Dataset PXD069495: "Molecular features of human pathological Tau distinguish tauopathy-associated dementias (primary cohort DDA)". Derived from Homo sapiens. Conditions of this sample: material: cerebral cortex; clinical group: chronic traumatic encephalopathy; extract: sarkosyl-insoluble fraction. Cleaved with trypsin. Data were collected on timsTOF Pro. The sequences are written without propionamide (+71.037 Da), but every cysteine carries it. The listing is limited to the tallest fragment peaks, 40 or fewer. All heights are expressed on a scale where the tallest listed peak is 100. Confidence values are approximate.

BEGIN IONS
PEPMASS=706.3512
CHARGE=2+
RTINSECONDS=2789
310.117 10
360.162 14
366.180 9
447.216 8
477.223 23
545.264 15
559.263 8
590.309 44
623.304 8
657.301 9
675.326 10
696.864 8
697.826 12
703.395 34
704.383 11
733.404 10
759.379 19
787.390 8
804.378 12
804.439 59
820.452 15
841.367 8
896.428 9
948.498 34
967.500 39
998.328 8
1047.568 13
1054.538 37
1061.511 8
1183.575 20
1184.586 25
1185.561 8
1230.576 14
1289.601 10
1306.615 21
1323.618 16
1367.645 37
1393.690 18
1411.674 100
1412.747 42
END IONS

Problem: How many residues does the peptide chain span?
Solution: 11 residues.

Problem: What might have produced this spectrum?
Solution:
1. VEESYTILCQR | 99%

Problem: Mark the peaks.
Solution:
  477.22 y3
  590.31 y4
  697.83 parent-NH3(2+)
  703.40 y5
  804.38 b7-H2O
  804.44 y6
  967.50 y7
  1054.54 y8
  1183.58 y9
  1184.59 y9 M+1

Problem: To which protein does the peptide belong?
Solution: Rho guanine nucleotide exchange factor 12 (ARHGEF12, Q9NZN5), residues 1520 to 1530.